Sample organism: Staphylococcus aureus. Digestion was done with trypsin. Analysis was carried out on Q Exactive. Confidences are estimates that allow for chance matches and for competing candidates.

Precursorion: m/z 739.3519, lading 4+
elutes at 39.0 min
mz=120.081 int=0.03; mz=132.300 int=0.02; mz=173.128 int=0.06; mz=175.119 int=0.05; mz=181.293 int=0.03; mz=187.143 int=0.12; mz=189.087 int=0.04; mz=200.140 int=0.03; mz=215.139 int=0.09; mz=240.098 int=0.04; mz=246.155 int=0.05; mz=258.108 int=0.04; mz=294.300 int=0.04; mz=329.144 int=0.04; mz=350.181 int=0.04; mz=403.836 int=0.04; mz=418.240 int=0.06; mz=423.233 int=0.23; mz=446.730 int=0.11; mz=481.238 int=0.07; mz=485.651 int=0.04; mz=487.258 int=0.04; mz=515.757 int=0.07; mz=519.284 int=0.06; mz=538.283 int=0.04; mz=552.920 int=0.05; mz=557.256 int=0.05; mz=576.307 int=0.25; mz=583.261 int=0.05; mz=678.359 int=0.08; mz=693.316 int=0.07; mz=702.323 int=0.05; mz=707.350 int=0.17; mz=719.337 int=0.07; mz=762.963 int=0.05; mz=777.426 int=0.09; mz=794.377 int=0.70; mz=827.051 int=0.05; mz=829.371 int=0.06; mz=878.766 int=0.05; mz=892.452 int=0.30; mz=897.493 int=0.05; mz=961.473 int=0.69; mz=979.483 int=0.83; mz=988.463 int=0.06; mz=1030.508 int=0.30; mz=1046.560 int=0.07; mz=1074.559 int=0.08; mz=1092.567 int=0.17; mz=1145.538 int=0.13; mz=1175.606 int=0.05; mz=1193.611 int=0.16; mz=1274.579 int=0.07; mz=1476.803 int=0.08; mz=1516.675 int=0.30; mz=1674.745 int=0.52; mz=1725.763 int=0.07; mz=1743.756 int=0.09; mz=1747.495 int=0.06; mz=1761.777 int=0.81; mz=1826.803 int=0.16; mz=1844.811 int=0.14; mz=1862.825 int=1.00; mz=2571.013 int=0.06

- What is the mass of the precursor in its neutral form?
  2953.378 Da; that is (m/z − 1.00728) times 4.

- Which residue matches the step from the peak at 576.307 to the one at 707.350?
  A gap of 131.043 fits methionine (M), residue mass 131.040.

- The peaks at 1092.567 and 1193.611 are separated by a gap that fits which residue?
  Peak-to-peak difference 101.044; matches threonine (T), residue mass 101.048.

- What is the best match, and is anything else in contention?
  TLAHPASVDSITSSANQEDHVSMGTTAAR
Conf.: very strong

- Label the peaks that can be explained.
  175.119: y1
246.155: y2
418.240: y4
519.284: y5
576.307: y6
707.350: y7
794.377: y8
1030.508: y10
515.757: y10^2
1145.538: y11
1274.579: y12
1516.675: y14
1674.745: y16
1761.777: y17
1862.825: y18
988.463: y19^2
215.139: b2
423.233: b4
678.359: b7
777.426: b8
892.452: b9
446.730: b9^2
979.483: b10
1092.567: b11
1193.611: b12
693.316: y13-17^2
829.371: y16-17^2
1743.756: y17-18
1844.811: y18-18
961.473: b10-18
481.238: b10-18^2
1074.559: b11-18
1175.606: b12-18
187.143: a2
189.087: TS internal
240.098: QE-18 internal
258.108: QE internal
557.256: PASVDS internal

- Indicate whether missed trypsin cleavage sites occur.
  None.